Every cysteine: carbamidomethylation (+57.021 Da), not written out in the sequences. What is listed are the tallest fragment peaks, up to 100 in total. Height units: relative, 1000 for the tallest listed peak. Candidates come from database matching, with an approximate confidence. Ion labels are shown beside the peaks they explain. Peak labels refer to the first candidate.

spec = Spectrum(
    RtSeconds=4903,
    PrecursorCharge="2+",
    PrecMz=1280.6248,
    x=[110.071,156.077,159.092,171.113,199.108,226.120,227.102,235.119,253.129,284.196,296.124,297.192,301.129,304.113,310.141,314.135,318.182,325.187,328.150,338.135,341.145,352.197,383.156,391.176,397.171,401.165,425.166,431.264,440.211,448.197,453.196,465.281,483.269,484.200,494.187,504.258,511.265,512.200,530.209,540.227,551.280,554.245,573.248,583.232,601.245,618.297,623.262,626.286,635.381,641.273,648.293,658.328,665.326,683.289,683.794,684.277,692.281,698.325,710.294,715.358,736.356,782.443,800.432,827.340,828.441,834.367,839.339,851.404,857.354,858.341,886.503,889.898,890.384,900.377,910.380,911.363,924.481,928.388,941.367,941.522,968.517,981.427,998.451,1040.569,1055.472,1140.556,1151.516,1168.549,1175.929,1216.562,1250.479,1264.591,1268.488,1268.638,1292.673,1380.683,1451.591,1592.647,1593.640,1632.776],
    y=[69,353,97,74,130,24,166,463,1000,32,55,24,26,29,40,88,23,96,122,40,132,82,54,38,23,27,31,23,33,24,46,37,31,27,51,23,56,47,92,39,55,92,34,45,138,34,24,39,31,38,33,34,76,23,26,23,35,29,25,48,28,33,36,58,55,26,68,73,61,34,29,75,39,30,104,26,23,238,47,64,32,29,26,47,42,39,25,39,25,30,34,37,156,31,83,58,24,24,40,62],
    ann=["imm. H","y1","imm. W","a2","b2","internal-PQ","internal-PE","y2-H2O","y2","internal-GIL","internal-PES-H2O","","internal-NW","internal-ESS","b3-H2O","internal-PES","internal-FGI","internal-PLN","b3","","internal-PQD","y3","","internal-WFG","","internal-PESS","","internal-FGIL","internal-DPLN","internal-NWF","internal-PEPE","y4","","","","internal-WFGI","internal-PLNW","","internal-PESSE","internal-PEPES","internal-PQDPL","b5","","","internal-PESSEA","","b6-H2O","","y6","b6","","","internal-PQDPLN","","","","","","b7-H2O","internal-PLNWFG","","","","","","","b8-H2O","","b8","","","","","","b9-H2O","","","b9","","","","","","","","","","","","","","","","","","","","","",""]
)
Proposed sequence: TPEPESSEAPQDPLNWFGILVPH, probability 99%
Chemical formula: C117H170N28O37
Theoretical neutral mass: 2559.2282 Da
Error: +2.7 ppm
Share of listed intensity explained: 67%
Protein: Vacuolar ATPase assembly protein VMA22 (VMA22, Q96NT0)
Order not shown by the fragments: T1-P2, P4-E5, S7-E8, P10-F17, G18-I19

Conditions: Taxonomy: Homo sapiens. Recorded for this sample: clinical group: histologically normal; time: adult; material: CD8+ T cells; extract: basic reversed-phase peptide fractionation; method: basic reversed-phase fractionation, LTQ Orbitrap Elite; fraction: 05. Precursors were fragmented using HCD.